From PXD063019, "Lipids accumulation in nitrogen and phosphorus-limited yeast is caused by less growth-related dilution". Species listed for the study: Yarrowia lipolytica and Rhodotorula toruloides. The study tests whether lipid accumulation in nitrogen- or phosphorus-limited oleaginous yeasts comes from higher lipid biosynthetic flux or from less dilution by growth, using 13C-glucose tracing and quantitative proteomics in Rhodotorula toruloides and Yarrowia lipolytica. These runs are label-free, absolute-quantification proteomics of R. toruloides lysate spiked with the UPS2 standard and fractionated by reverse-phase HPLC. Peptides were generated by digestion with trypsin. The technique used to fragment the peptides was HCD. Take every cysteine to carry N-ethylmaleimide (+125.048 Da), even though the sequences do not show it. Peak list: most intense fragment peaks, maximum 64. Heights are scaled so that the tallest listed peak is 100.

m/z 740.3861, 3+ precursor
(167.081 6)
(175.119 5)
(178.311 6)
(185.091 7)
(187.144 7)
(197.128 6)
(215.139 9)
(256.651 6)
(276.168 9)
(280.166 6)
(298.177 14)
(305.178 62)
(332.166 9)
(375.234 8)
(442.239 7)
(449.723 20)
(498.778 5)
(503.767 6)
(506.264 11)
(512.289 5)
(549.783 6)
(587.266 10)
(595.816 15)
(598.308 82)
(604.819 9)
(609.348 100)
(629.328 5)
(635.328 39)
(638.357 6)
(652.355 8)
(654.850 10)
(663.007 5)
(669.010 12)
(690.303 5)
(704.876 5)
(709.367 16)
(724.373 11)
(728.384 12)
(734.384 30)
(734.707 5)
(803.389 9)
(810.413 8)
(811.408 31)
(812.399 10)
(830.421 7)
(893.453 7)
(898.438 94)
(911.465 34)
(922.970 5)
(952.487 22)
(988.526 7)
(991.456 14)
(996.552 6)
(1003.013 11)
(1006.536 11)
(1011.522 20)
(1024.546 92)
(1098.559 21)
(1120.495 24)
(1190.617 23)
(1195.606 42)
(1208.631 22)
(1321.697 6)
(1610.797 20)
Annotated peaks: 167.08 = int PS-18, 175.12 = y1, 185.09 = int PS, 187.14 = a2, 197.13 = b2-18, 215.14 = b2, 256.65 = y4^2, 276.17 = y2, 298.18 = b3-18, 305.18 = y5^2, 375.23 = y3, 449.72 = y8^2, 503.77 = b9-18^2, 506.26 = y9^2, 512.29 = y4, 549.78 = y10^2, 587.27 = int PSISSD, 595.82 = b11-18^2, 598.31 = y11^2, 604.82 = b11^2, 609.35 = y5, 635.33 = y17^3, 652.36 = b12-18^2, 654.85 = y12^2, 669.01 = y18^3, 704.88 = b13^2, 709.37 = int PFHDVL, 724.37 = y6, 734.38 = parent-18^3, 734.71 = parent-17^3, 811.41 = y7, 812.40 = b7, 830.42 = y15^2, 893.45 = b8-18, 898.44 = y8, 911.47 = b8, 922.97 = b17^2, 952.49 = y17^2, 996.55 = a9, 1003.01 = y18^2, 1006.54 = b9-18, 1011.52 = y9, 1024.55 = b9, 1098.56 = y10, 1190.62 = b11-18, 1195.61 = y11, 1208.63 = b11, 1610.80 = b15
Best hit: LTTPFHDVLPSISSDPHVTR [fair] / ITTPFHDVLPSISSDPHVTR [speculative]
The I/L forms fit the peaks equally well.